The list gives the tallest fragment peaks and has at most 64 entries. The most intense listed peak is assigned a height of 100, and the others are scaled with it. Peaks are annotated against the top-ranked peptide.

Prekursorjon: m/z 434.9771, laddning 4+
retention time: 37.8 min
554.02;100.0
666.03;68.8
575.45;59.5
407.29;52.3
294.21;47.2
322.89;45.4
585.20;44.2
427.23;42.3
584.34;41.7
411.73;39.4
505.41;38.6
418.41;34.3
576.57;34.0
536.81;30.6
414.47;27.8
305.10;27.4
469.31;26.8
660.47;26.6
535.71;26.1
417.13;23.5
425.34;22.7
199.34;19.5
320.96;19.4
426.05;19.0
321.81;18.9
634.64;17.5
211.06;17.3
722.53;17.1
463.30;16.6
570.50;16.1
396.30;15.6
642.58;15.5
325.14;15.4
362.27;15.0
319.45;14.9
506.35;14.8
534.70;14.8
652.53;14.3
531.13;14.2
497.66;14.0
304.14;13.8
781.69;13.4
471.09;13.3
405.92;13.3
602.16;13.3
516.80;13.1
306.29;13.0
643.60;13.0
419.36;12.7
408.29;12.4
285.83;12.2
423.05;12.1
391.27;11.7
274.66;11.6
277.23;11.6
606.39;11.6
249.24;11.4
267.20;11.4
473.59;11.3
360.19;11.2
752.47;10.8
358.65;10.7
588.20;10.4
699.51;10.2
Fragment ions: b4++ = 285.83; b2+ = 294.21; y3+ = 305.10; y7++ = 391.27; b3+ = 407.29; b3+ iso1 = 408.29; b9+++ = 411.73; y4+ = 418.41; y4+ iso1 = 419.36; y5+ = 505.41; y5+ iso1 = 506.35; b4+ = 570.50; y10++ = 584.34; b10++ = 660.47; y11++ = 666.03; b5+ = 699.51; y12++ = 722.53; b12++ = 752.47
Possible peptides:
1. RHLYEEKFESIASK (0.99)
Formula: C78H121N21O24 | Precursor error: -5.8 ppm | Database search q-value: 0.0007 | Source protein: Histone-lysine N-methyltransferase SETD2 (SETD2, Q9BYW2) | Protein positions: 1110-1123 | Species: Homo sapiens | Neutral mass: 1735.879 Da

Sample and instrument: The sample comes from Homo sapiens. For digestion, trypsin was used. Acquisition: CID on LTQ Orbitrap Velos. Fragment m/z values are accurate only to about 0.5.